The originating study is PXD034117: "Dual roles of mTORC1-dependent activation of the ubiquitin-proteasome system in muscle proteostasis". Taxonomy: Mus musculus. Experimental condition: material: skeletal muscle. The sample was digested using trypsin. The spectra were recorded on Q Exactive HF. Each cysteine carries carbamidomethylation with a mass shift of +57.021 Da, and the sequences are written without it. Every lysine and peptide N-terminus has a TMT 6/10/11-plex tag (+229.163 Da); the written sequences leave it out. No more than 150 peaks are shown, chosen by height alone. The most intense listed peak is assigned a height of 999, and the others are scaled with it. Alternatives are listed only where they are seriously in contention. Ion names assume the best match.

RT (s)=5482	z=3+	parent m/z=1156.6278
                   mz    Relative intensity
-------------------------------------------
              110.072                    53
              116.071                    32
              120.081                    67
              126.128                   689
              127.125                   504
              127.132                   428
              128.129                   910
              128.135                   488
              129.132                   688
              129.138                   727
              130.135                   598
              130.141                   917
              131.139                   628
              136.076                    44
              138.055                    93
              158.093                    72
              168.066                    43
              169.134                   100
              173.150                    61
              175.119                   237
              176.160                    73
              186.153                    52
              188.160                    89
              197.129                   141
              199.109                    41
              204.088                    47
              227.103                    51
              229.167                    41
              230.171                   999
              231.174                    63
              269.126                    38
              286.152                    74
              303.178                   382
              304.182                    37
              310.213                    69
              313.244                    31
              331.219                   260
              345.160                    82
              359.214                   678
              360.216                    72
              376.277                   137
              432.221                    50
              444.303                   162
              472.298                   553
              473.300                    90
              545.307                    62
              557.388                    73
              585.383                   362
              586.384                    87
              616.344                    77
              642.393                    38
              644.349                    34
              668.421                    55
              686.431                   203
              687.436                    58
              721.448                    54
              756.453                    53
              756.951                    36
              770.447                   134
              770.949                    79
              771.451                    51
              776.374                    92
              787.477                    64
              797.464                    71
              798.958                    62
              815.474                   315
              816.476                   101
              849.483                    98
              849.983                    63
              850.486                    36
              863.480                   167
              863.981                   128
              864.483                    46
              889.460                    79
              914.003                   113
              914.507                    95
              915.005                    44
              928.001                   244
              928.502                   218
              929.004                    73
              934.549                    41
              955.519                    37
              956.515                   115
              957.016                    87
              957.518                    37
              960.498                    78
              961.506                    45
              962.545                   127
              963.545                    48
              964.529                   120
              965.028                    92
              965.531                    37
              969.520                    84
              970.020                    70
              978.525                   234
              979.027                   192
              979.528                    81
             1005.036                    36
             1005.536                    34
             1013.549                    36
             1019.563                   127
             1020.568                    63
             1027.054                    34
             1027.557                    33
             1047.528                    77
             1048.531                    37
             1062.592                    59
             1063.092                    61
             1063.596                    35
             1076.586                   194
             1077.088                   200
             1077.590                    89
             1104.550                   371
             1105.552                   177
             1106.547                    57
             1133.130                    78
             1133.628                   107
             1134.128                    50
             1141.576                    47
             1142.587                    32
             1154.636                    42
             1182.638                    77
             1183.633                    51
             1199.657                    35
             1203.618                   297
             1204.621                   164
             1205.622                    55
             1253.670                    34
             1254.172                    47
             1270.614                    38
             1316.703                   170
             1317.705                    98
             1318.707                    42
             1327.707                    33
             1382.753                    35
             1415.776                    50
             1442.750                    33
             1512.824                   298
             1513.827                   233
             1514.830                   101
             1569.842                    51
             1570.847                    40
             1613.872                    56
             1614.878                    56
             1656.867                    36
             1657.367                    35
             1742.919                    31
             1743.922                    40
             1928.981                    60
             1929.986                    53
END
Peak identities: 175.119 [y1 +R], 303.178 [y2 +Q], 432.221 [y3 +E], 545.307 [y4 +L], 616.344 [y5 +A], 776.374 [y6 +C], 889.460 [y7 +L], 960.498 [y8 +A], 1047.528 [y9 +S], 1104.550 [y10 +G], 1203.618 [y11 +V], 1316.703 [y12 +I], 1415.776 [y13 +V], 1512.824 [y14 +P], 1613.872 [y15 +T], 1742.919 [y16 +E], 1928.981 [y18 +GE], 1253.670 [y21(2+) +GYK], 359.214 [b1 +E], 472.298 [b2 +L], 585.383 [b3 +L], 686.431 [b4 +T], 815.474 [b5 +E], 962.545 [b6 +F], 1019.563 [b7 +G], 1182.638 [b8 +Y], 770.447 [b9(2+) +K], 798.958 [b10(2+) +G], 863.480 [b11(2+) +E], 928.001 [b12(2+) +E], 978.525 [b13(2+) +T], 1027.054 [b14(2+) +P], 1076.586 [b15(2+) +V], 1133.130 [b16(2+) +I], 158.093 [y1-NH3], 286.152 [y2-NH3], 668.421 [b4-H2O], 797.464 [b5-H2O], 969.520 [b13-H2O(2+)], 331.219 [a1], 444.303 [a2], 557.388 [a3], 787.477 [a5], 934.549 [a6], 1154.636 [a8], 169.134 [internal PV-CO], 197.129 [internal PV], 199.109 [internal TP], 310.213 [internal PVI], 345.160 [internal ALC], 120.081 [Imm-F], 136.076 [Imm-Y], 230.171 [cleaved tag], 126.128 [tag reporter], 127.125 [tag reporter], 127.132 [tag reporter], 128.129 [tag reporter], 128.135 [tag reporter], 129.132 [tag reporter], 129.138 [tag reporter], 130.135 [tag reporter], 130.141 [tag reporter], 131.139 [tag reporter], 231.174 [cleaved tag+i], 304.182 [y2+i], 360.216 [b1+i], 473.300 [b2+i], 586.384 [b3+i], 687.436 [b4+i], 770.949 [b9(2+)+i], 771.451 [b9(2+)+2i], 816.476 [b5+i], 863.981 [b11(2+)+i], 864.483 [b11(2+)+2i], 928.502 [b12(2+)+i], 929.004 [b12(2+)+2i], 961.506 [y8+i], 963.545 [b6+i], 970.020 [b13-H2O(2+)+i], 979.027 [b13(2+)+i], 979.528 [b13(2+)+2i], 1020.568 [b7+i], 1027.557 [b14(2+)+i], 1048.531 [y9+i], 1077.088 [b15(2+)+i], 1077.590 [b15(2+)+2i], 1105.552 [y10+i], 1106.547 [y10+2i], 1133.628 [b16(2+)+i], 1134.128 [b16(2+)+2i], 1183.633 [b8+i], 1204.621 [y11+i], 1205.622 [y11+2i], 1254.172 [y21(2+)+i], 1317.705 [y12+i], 1318.707 [y12+2i], 1513.827 [y14+i], 1514.830 [y14+2i], 1614.878 [y15+i], 1743.922 [y16+i], 1929.986 [y18+i]
Leading candidate: ELLTEFGYKGEETPVIVGSALCALEQR
Confidence: confident
Mods: only the fixed ones | Calculated monoisotopic mass: 3466.8424 Da | Error: +5.5 ppm | Share of listed intensity explained: 87% | Bond coverage: 26 of 26 | Neutral mass: 3466.862 Da | Stretches of unproven order: none